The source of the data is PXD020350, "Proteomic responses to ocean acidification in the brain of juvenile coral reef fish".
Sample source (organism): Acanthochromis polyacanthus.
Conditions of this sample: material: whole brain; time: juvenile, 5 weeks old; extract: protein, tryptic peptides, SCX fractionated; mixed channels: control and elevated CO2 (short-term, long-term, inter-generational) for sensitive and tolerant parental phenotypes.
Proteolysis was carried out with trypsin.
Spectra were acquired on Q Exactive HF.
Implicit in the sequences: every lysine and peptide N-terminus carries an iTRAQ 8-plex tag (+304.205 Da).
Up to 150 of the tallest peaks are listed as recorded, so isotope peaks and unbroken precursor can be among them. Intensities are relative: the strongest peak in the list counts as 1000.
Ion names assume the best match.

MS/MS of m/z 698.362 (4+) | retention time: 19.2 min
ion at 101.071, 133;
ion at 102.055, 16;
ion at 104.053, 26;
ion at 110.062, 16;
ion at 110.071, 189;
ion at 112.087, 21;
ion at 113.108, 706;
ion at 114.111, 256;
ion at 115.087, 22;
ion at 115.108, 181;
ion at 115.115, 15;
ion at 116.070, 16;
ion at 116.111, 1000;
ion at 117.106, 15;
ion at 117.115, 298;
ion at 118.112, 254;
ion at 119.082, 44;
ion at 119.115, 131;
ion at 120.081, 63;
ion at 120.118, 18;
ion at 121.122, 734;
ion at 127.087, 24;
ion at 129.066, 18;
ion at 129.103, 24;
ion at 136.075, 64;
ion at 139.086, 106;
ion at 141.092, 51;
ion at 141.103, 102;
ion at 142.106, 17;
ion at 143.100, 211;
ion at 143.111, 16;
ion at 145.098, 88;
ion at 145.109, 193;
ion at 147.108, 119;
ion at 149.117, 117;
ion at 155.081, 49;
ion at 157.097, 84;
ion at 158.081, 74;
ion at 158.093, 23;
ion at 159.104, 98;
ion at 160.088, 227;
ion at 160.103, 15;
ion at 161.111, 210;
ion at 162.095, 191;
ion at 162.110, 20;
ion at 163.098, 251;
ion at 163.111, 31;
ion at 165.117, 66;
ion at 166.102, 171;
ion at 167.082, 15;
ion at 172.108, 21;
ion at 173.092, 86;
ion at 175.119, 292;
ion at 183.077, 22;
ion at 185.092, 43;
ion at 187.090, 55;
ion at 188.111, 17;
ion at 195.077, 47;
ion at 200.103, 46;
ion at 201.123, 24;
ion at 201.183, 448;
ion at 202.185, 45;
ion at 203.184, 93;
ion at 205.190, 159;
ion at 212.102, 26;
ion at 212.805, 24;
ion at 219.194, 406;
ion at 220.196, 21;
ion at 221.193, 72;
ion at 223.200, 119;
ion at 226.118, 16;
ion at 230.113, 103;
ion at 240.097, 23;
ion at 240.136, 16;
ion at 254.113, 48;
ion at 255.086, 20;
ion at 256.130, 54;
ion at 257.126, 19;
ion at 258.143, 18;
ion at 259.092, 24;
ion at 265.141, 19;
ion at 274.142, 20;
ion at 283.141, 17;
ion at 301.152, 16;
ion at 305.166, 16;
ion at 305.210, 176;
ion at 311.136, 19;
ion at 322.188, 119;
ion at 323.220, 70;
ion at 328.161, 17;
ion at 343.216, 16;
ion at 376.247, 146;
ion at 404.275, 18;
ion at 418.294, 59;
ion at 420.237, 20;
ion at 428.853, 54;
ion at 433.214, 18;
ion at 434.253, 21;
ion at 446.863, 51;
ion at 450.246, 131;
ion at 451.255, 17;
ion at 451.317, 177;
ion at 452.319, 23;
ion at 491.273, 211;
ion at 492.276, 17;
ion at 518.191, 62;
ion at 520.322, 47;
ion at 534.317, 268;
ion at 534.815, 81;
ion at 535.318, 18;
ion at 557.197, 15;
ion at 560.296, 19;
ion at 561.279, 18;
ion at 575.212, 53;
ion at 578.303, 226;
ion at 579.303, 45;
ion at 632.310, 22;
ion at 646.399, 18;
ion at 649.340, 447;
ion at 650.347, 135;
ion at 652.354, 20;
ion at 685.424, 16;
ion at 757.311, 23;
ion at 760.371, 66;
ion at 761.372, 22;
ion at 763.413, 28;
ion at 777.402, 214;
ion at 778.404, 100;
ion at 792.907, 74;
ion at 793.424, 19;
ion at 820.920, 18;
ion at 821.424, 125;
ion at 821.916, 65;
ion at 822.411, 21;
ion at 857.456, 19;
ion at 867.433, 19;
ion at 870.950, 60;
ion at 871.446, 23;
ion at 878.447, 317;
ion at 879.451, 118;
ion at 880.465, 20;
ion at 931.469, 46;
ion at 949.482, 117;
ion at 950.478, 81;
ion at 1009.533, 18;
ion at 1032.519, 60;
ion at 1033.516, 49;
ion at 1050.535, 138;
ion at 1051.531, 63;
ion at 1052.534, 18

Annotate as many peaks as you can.
175.119 y1 +R | 322.188 y2 +F | 450.246 y3 +Q | 649.340 y5 +AQ | 777.402 y6 +Q | 878.447 y7 +T | 949.482 y8 +A | 1050.535 y9 +T | 376.247 b1 +A | 491.273 b2 +D | 578.303 b3 +S | 534.317 b5²⁺ +GK | 792.907 b10²⁺ | 821.424 b11²⁺ +G | 870.950 b12²⁺ +V | 158.093 y1-NH3 | 305.166 y2-NH3 | 433.214 y3-NH3 | 561.279 y4-NH3 | 632.310 y5-NH3 | 760.371 y6-NH3 | 931.469 y8-H2O | 1032.519 y9-H2O | 560.296 b3-H2O | 240.136 int(GVT-H2O) | 256.130 int(TAT-H2O) | 258.143 int(GVT) | 274.142 int(TAT) | 283.141 int(ATQ-H2O) | 301.152 int(ATQ) | 328.161 int(QAQ) | 518.191 int(PSSMD) | 575.212 int(PSSMDG) | 101.071 imm. Q | 104.053 imm. M | 112.087 imm. R-NH3 | 305.210 whole tag | 113.108 reporter | 114.111 reporter | 115.108 reporter | 115.115 reporter | 116.111 reporter | 117.106 reporter | 117.115 reporter | 118.112 reporter | 119.115 reporter | 120.118 reporter | 121.122 reporter | 492.276 b2 M+1 | 534.815 b5²⁺ M+1 | 535.318 b5²⁺ M+2 | 579.303 b3 M+1 | 650.347 y5 M+1 | 761.372 y6-NH3 M+1 | 778.404 y6 M+1 | 871.446 b12²⁺ M+1 | 879.451 y7 M+1 | 950.478 y8 M+1 | 1033.516 y9-H2O M+1 | 1051.531 y9 M+1 | 1052.534 y9 M+2

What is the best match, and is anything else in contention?
ADSGKPSSMDGVTATQAQQFR, confident

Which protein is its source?
Synaptic vesicle glycoprotein 2A (A0A3Q1ETM2), residues 108 to 128 (not unique: other genes encoding it, 1).

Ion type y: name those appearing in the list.
y1, y2, y3, y5, y6, y7, y8 and y9.

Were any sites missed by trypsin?
Count: 0.

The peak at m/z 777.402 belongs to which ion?
Ion: y6. m/z: 777.402. Corresponds to the last 6 residues (QAQQFR), charge 1+.